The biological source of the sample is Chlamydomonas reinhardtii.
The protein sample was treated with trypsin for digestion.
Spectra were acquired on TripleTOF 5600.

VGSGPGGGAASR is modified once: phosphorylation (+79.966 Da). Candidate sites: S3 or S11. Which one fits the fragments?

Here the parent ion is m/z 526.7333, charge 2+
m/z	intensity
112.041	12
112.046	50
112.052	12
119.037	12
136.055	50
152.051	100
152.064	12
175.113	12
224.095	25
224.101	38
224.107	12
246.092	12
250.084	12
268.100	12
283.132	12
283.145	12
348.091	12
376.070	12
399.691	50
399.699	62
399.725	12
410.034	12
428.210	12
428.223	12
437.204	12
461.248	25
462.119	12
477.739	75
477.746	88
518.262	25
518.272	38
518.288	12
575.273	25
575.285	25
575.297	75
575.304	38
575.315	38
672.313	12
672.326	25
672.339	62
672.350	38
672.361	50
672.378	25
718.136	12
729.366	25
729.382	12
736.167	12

S3, not S11, is consistent with y5 at 461.248, y6 at 518.272 and y8 at 672.339. The position is S3, as in VGS[+79.9663]GPGGGAASR.

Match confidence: near certain, 99%
Assigned peaks:
461.248,y5
518.272,y6
575.285,y7
672.339,y8
729.366,y9
399.699,y10-H3PO4²⁺
428.210,y11-H3PO4²⁺
283.145,b4-H3PO4
477.739,prec-H3PO4²⁺